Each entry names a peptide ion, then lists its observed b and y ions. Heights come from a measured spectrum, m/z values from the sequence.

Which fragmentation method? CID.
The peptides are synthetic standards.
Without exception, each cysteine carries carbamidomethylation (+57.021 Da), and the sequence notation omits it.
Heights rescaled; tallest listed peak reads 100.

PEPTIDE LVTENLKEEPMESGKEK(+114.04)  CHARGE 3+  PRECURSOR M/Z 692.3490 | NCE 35
{213.160, 6} [b2] {259.650, 1} [y3++] {261.156, 7} [y1] {314.207, 3} [b3] {331.677, 2} [y5++]
{390.198, 3} [y2] {396.198, 2} [y6++] {443.250, 3} [b4] {461.719, 1} [y7++] {510.245, 45} [y8++]
{518.293, 6} [y3] {528.782, 6} [b9++] {557.293, 5} [b5] {574.766, 3} [y9++] {575.315, 36} [y4]
{577.309, 19} [b10++] {639.288, 3} [y10++] {642.829, 8} [b11++] {662.347, 44} [y5] {670.377, 11} [b6]
{703.335, 11} [y11++] {707.350, 7} [b12++] {750.866, 5} [b13++] {759.877, 6} [y12++] {779.377, 2} [b14++]
{791.389, 25} [y6] {798.472, 2} [b7] {816.898, 18} [y13++] {843.424, 2} [b15++] {881.420, 16} [y14++]
{907.946, 8} [b16++] {922.430, 17} [y7] {927.515, 4} [b8] {931.944, 100} [y15++] {981.478, 7} [y16++]
{1019.483, 8} [y8] {1056.557, 24} [b9] {1284.650, 1} [b11]

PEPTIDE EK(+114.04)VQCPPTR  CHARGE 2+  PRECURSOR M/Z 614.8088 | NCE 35
{276.167, 1} [y2] {372.188, 14} [b2] {373.219, 7} [y3] {470.272, 100} [y4] {471.256, 27} [b3]
{550.287, 3} [y8++] {599.315, 5} [b4] {630.303, 48} [y5] {758.361, 35} [y6] {759.345, 20} [b5]
{856.398, 2} [b6] {857.430, 44} [y7] {1054.499, 2} [b8]

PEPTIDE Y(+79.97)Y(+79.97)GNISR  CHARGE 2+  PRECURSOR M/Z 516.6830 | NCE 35
{175.119, 24} [y1] {245.143, 6} [y4++] {262.151, 78} [y2] {375.235, 24} [y3] {395.168, 6} [y6++]
{487.067, 97} [b2] {489.278, 25} [y4] {544.088, 9} [b3] {546.299, 100} [y5] {658.131, 24} [b4]
{771.215, 66} [b5] {789.329, 12} [y6] {858.247, 12} [b6]

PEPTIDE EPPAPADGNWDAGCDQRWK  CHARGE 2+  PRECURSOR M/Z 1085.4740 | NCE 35
{489.293, 4} [y3] {563.282, 4} [b6] {617.352, 26} [y4] {678.309, 2} [b7] {746.823, 28} [y12++]
{849.374, 2} [b9] {888.381, 15} [y15++] {949.431, 4} [y7] {972.426, 45} [y17++] {1012.421, 15} [b18++]
{1020.468, 100} [y8] {1135.495, 9} [y9] {1150.480, 4} [b11] {1492.639, 43} [y12] {1553.596, 4} [b15]
{1775.755, 6} [y15] {1846.793, 2} [y16]

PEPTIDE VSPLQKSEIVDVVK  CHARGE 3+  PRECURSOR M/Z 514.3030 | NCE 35
{187.108, 11} [b2] {435.240, 4} [b8++] {491.782, 4} [b9++] {508.803, 19} [y9++] {572.832, 4} [y10++]
{672.429, 7} [y6] {677.901, 100} [y12++] {721.417, 11} [y13++]

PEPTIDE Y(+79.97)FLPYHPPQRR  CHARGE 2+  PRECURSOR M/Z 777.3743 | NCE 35
{327.196, 1} [y5++] {331.220, 2} [y2] {391.105, 4} [b2] {395.725, 4} [y6++] {459.279, 2} [y3]
{477.257, 1} [y7++] {504.189, 4} [b3] {525.783, 75} [y8++] {556.331, 6} [y4] {582.325, 12} [y9++]
{612.268, 2} [b9++] {653.384, 100} [y5] {655.859, 3} [y10++] {690.318, 3} [b10++] {764.305, 6} [b5]
{790.443, 6} [y6] {901.364, 94} [b6] {953.506, 1} [y7] {998.417, 6} [b7] {1223.529, 3} [b9]
{1379.630, 7} [b10]

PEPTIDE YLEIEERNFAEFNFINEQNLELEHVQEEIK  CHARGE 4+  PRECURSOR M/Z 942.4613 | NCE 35
{277.155, 1} [b2] {373.208, 1} [y6++] {406.197, 5} [b3] {441.738, 2} [y7++] {519.281, 3} [b4]
{524.259, 1} [b8++] {562.801, 2} [y9++] {579.960, 1} [y14+++] {597.793, 5} [b9++] {617.974, 2} [y15+++]
{627.322, 2} [y10++] {633.312, 7} [b10++] {646.341, 4} [y5] {648.324, 3} [b5] {683.864, 3} [y11++]
{697.833, 20} [b11++] {704.692, 4} [y17+++] {740.886, 5} [y12++] {742.706, 3} [y18+++] {745.409, 2} [y6]
{771.367, 15} [b12++] {777.367, 2} [b6] {791.729, 8} [y19+++] {804.915, 13} [y13++] {828.389, 24} [b13++]
{834.743, 2} [y20+++] {858.422, 4} [y21+++] {869.436, 25} [y14++] {882.468, 6} [y7] {901.923, 68} [b14++]
{907.445, 4} [y22+++] {926.458, 100} [y15++] {933.468, 7} [b7] {958.465, 5} [b15++] {983.000, 95} [y16++]
{997.493, 4} [y24+++] {1008.145, 3} [b24+++] {1011.511, 3} [y8] {1015.486, 4} [b16++] {1040.507, 8} [y25+++]
{1041.168, 4} [b25+++] {1047.510, 7} [b8] {1056.534, 51} [y17++] {1080.008, 8} [b17++] {1083.854, 18} [b26+++]
{1113.556, 47} [y18++] {1121.216, 20} [y27+++] {1124.595, 4} [y9] {1126.869, 2} [b27+++] {1144.037, 2} [b18++]
{1164.230, 44} [y28+++] {1169.883, 4} [b28+++] {1187.090, 13} [y19++] {1194.579, 9} [b9] {1201.058, 2} [b19++]
{1201.925, 4} [y29+++] {1207.578, 2} [b29+++] {1251.611, 17} [y20++] {1253.637, 4} [y10] {1257.600, 1} [b20++]
{1265.616, 11} [b10] {1287.130, 5} [y21++] {1360.664, 2} [y22++] {1378.664, 1} [b22++] {1394.659, 9} [b11]
{1480.764, 1} [y12] {1541.727, 3} [b12] {1655.770, 1} [b13]